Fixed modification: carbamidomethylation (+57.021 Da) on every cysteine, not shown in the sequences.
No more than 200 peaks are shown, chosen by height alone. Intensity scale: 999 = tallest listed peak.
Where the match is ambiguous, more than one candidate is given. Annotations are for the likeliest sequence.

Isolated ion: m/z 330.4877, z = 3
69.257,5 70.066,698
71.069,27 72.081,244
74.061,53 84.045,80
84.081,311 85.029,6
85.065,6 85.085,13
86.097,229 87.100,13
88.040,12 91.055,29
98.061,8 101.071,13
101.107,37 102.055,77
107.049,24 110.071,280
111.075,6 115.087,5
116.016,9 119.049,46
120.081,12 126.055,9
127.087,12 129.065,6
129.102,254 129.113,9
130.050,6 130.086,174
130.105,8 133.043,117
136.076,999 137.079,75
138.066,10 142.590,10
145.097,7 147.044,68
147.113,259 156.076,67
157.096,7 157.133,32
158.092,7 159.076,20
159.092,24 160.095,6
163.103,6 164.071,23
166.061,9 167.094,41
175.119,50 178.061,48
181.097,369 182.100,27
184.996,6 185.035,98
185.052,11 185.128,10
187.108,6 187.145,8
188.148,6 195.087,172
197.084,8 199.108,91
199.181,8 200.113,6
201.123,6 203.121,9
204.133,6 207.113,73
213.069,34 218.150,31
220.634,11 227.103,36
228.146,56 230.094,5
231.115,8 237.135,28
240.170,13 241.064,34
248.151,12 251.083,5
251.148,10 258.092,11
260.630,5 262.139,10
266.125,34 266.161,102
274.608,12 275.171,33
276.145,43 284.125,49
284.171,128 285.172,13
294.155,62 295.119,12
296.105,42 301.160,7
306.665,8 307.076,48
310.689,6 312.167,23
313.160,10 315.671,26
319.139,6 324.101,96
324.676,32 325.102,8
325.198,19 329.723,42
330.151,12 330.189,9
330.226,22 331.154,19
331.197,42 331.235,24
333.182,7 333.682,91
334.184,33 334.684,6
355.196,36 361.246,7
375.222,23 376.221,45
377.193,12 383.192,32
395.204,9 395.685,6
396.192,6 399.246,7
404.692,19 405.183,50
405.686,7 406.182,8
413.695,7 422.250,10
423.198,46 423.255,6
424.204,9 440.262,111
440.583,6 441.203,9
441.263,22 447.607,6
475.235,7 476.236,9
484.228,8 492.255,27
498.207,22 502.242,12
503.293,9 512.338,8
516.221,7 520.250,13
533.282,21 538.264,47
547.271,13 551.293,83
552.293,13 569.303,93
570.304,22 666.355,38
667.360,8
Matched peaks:
147.113: y1+ +K
74.061: y1++
284.171: y2+ +H
142.590: y2++
440.262: y4+ +GV
220.634: y4++
569.303: y5+ +E
666.355: y6+ +P
333.682: y6++
413.695: y7++ +C
324.101: b2+ +YC
129.102: y1-H2O+
130.086: y1-NH3+
266.161: y2-H2O+
422.250: y4-H2O+
551.293: y5-H2O+
324.676: y6-H2O++
404.692: y7-H2O++
405.183: y7-NH3++
296.105: a2+
157.096: internal GV
199.108: internal PE-CO
227.103: internal PE
230.094: internal CP-CO
237.135: internal VH
258.092: internal CP
284.125: internal PEG
294.155: internal GVH
383.192: internal PEGV
423.198: internal EGVH
520.250: internal PEGVH
70.066: immonium P
72.081: immonium V
84.045: immonium E-H2O
84.081: immonium K-NH3
101.107: immonium K
102.055: immonium E
110.071: immonium H
133.043: immonium C(cam)
136.076: immonium Y
71.069: immonium P 13C
85.085: immonium K-NH3 13C
111.075: immonium H 13C
137.079: immonium Y 13C
200.113: internal PE-CO 13C
285.172: y2+ 13C
325.102: b2+ 13C
334.184: y6++ 13C
334.684: y6++ 13C2
405.686: y7-NH3++ 13C
423.255: y4-H2O+ 13C
424.204: internal EGVH 13C
441.263: y4+ 13C
552.293: y5-H2O+ 13C
570.304: y5+ 13C
667.360: y6+ 13C
Call: YCPEGVHK [0.98]
Error: -2.4 ppm | Matched intensity: 65% | Species: Homo sapiens

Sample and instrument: The sample material stems from Homo sapiens. Conditions of this sample: material: high-grade serous ovarian tumour tissue; clinical group: high-grade serous ovarian cancer. Protein cleavage by trypsin. Ion dissociation was performed by HCD.